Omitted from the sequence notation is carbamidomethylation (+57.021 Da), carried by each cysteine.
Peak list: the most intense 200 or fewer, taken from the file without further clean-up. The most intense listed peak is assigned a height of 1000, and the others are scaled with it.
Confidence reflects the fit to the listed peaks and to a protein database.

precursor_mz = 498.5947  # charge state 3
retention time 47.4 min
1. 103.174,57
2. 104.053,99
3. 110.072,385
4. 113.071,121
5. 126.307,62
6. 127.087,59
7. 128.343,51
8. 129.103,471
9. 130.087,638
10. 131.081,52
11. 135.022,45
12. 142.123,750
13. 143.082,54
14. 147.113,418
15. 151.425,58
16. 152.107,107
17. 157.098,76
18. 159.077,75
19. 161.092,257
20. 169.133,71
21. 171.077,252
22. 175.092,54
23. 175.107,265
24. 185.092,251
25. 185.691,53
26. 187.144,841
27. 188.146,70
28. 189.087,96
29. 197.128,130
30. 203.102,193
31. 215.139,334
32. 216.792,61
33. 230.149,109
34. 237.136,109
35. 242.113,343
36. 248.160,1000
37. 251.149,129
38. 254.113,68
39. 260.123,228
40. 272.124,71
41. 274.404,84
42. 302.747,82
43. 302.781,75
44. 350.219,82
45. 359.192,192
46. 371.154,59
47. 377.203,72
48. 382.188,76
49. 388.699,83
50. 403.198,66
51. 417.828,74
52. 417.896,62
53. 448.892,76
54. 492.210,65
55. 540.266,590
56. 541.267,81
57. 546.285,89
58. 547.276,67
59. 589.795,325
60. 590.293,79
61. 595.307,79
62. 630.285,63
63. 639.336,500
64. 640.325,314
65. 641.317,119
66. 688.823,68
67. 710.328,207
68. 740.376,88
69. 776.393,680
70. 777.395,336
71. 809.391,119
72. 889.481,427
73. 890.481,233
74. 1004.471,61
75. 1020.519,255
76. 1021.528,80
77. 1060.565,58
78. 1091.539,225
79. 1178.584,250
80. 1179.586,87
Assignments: 147.113 = y1 +K | 248.160 = y2 +T | 377.203 = y3 +E | 540.266 = y4 +Y | 639.336 = y5 +V | 776.393 = y6 +H | 388.699 = y6^2 | 889.481 = y7 +L | 1020.519 = y8 +M | 546.285 = y9^2 +A | 1178.584 = y10 +S | 589.795 = y10^2 | 640.325 = y11^2 +T | 215.139 = b2 +IT | 129.103 = y1-18 | 130.087 = y1-17 | 230.149 = y2-18 | 359.192 = y3-18 | 197.128 = b2-18 | 187.144 = a2 | 131.081 = int SA-28 | 159.077 = int SA | 161.092 = int TS-28 | 171.077 = int TS-18 | 175.107 = int TT-28 | 185.092 = int TT-18 | 189.087 = int TS | 203.102 = int TT | 237.136 = int HV | 242.113 = int TSA-18 | 251.149 = int LH | 260.123 = int TSA | 350.219 = int LHV | 382.188 = int MLH | 403.198 = int SAML | 104.053 = imm(M) | 110.072 = imm(H) | 188.146 = a2 iso1 | 541.267 = y4 iso1 | 590.293 = y10^2 iso1 | 777.395 = y6 iso1 | 890.481 = y7 iso1 | 1021.528 = y8 iso1 | 1179.586 = y10 iso1
What it could be:
1) ITTSAMLHVYETK (99%)
Precursor mass error: +1.8 ppm | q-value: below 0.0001 | Source protein: Stretchin-Mlck, isoform R (Strn-Mlck, A1ZA73) | Protein positions: 1049-1061 | Taxon: Drosophila melanogaster | Observed mass: 1492.762 Da | Residues the ladder does not order: I1-T2

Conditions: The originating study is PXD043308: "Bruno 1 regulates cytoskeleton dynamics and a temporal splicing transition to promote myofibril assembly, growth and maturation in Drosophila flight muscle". Species: Drosophila melanogaster. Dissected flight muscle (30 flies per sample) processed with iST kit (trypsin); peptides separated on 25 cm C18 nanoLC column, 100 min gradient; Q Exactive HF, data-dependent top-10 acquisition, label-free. Digestion was done with trypsin. Acquisition details: instrument Q Exactive HF, fragmentation HCD.